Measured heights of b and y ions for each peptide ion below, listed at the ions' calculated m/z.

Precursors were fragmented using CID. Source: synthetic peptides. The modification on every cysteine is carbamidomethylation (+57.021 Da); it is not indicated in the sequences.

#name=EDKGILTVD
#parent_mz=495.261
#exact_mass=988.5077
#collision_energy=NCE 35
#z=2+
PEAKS
233.113   471 "y2"; 328.684   39 "b6(2+)"; 334.161   1000 "y3"; 373.172   20 "b3"; 379.208   177 "b7(2+)";
428.742   627 "b8(2+)"; 430.193   98 "b4"; 447.245   706 "y4"; 543.277   353 "b5"; 560.329   39 "y5";
617.350   98 "y6"; 656.361   431 "b6"; 745.445   59 "y7"; 757.409   392 "b7"; 856.477   196 "b8"
$$$$

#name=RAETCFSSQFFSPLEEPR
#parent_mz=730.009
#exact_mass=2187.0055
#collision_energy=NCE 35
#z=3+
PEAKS
265.632   20 "y4(2+)"; 272.172   230 "y2"; 357.188   50 "b3"; 370.701   320 "y6(2+)"; 383.171   70 "b6(2+)";
401.214   270 "y3"; 414.217   200 "y7(2+)"; 426.687   80 "b7(2+)"; 458.236   40 "b4"; 470.203   80 "b8(2+)";
487.751   100 "y8(2+)"; 530.257   130 "y4"; 534.232   140 "b9(2+)"; 561.285   130 "y9(2+)"; 607.767   890 "b10(2+)";
618.266   80 "b5"; 625.314   50 "y10(2+)"; 643.341   130 "y5"; 668.830   80 "y11(2+)"; 681.301   1000 "b11(2+)";
712.346   460 "y12(2+)"; 740.394   710 "y6"; 765.335   120 "b6"; 773.343   60 "b13(2+)"; 785.880   40 "y13(2+)";
827.426   970 "y7"; 829.885   220 "b14(2+)"; 852.367   80 "b7"; 865.896   30 "y14(2+)"; 894.406   590 "b15(2+)";
916.420   20 "y15(2+)"; 939.399   110 "b8"; 958.928   670 "b16(2+)"; 974.494   620 "y8"; 980.941   10 "y16(2+)";
1007.454   40 "b17(2+)"; 1016.459   30 "y17(2+)"; 1067.458   150 "b9"; 1121.563   100 "y9"; 1214.526   120 "b10";
1249.621   20 "y10"; 1361.594   80 "b11"; 1448.626   60 "b12"
$$$$

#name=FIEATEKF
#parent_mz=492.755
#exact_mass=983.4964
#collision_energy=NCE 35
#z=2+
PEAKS
166.086   90 "y1"; 261.160   330 "b2"; 294.181   40 "y2"; 362.679   20 "y6(2+)"; 390.202   100 "b3";
410.216   60 "b7(2+)"; 419.221   40 "y7(2+)"; 423.224   40 "y3"; 461.239   80 "b4"; 524.271   100 "y4";
562.287   30 "b5"; 595.309   200 "y5"; 691.330   80 "b6"; 724.351   1000 "y6"; 819.425   150 "b7";
837.435   80 "y7"
$$$$

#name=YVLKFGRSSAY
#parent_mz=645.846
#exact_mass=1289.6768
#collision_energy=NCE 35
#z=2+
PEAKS
263.139   190 "b2"; 376.223   80 "b3"; 432.758   20 "b7(2+)"; 458.238   150 "y8(2+)"; 504.318   50 "b4";
514.780   560 "y9(2+)"; 519.790   40 "b9(2+)"; 555.309   310 "b10(2+)"; 564.314   200 "y10(2+)"; 583.283   40 "y5";
640.305   180 "y6"; 651.386   30 "b5"; 708.408   10 "b6"; 787.373   1000 "y7"; 864.509   40 "b7";
915.468   350 "y8"; 951.541   10 "b8"; 1028.552   250 "y9"; 1038.573   10 "b9"; 1109.610   20 "b10"
$$$$

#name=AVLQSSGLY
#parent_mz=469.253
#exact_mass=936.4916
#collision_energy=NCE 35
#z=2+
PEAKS
171.113   230 "b2"; 182.081   530 "y1"; 295.165   30 "y2"; 352.187   40 "y3"; 412.255   10 "b4";
586.320   60 "b6"; 643.341   40 "b7"; 756.425   950 "b8"; 767.393   1000 "y7"
$$$$

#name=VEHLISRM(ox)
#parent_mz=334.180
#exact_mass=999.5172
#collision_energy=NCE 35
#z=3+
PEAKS
166.053   20 "y1"; 183.592   10 "b3(2+)"; 205.097   20 "y3(2+)"; 229.118   20 "b2"; 240.134   20 "b4(2+)";
261.639   40 "y4(2+)"; 296.676   110 "b5(2+)"; 318.181   70 "y5(2+)"; 322.154   80 "y2"; 366.177   150 "b3";
386.710   170 "y6(2+)"; 409.186   760 "y3"; 418.243   40 "b7(2+)"; 451.232   1000 "y7(2+)"; 479.261   130 "b4";
522.270   120 "y4"; 635.354   60 "y5"
$$$$

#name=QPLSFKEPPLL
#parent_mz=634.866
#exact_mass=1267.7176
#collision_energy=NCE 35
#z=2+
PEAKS
226.119   200 "b2"; 245.186   20 "y2"; 342.239   40 "y3"; 512.777   30 "b9(2+)"; 522.310   110 "y9(2+)";
569.319   170 "b10(2+)"; 573.303   20 "b5"; 843.497   20 "y7"; 927.493   70 "b8"; 1024.546   30 "b9";
1043.614   1000 "y9"
$$$$

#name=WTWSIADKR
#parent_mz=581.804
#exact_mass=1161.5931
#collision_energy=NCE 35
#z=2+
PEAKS
175.119   90 "y1"; 288.134   170 "b2"; 301.685   10 "y5(2+)"; 303.214   1000 "y2"; 345.201   20 "y6(2+)";
418.241   90 "y3"; 438.240   590 "y7(2+)"; 474.214   40 "b3"; 489.278   750 "y4"; 494.748   30 "b8(2+)";
561.246   50 "b4"; 602.362   260 "y5"; 674.330   70 "b5"; 689.394   640 "y6"; 745.367   20 "b6";
860.394   410 "b7"; 875.473   910 "y7"; 976.521   100 "y8"; 988.489   40 "b8"
$$$$

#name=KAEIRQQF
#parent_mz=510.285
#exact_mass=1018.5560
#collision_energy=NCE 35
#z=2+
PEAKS
166.086   60 "y1"; 200.139   80 "b2"; 289.656   20 "y4(2+)"; 294.145   120 "y2"; 299.687   40 "b5(2+)";
329.182   120 "b3"; 346.198   20 "y5(2+)"; 363.716   40 "b6(2+)"; 410.719   260 "y6(2+)"; 422.203   20 "y3";
427.746   770 "b7(2+)"; 442.266   100 "b4"; 446.238   50 "y7(2+)"; 578.305   110 "y4"; 598.367   190 "b5";
691.389   370 "y5"; 726.426   100 "b6"; 820.431   420 "y6"; 854.484   130 "b7"; 891.468   1000 "y7"
$$$$

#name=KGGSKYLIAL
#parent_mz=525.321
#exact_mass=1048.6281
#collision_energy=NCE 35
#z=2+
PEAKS
203.139   321 "y2"; 316.223   57 "y3"; 330.177   38 "b4"; 367.713   76 "b7(2+)"; 424.255   698 "b8(2+)";
429.307   19 "y4"; 458.272   151 "b5"; 459.774   1000 "b9(2+)"; 461.274   38 "y9(2+)"; 621.336   94 "b6";
720.465   57 "y6"; 734.420   377 "b7"; 847.504   773 "b8"; 864.519   57 "y8"; 918.541   113 "b9";
921.540   528 "y9"
$$$$

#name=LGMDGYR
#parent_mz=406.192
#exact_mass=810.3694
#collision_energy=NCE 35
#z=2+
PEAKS
171.113   280 "b2"; 175.119   30 "y1"; 302.153   90 "b3"; 321.139   400 "y5(2+)"; 338.182   50 "y2";
349.650   10 "y6(2+)"; 395.204   450 "y3"; 417.180   190 "b4"; 474.202   10 "b5"; 510.231   830 "y4";
637.265   20 "b6"; 641.271   1000 "y5"; 698.293   920 "y6"
$$$$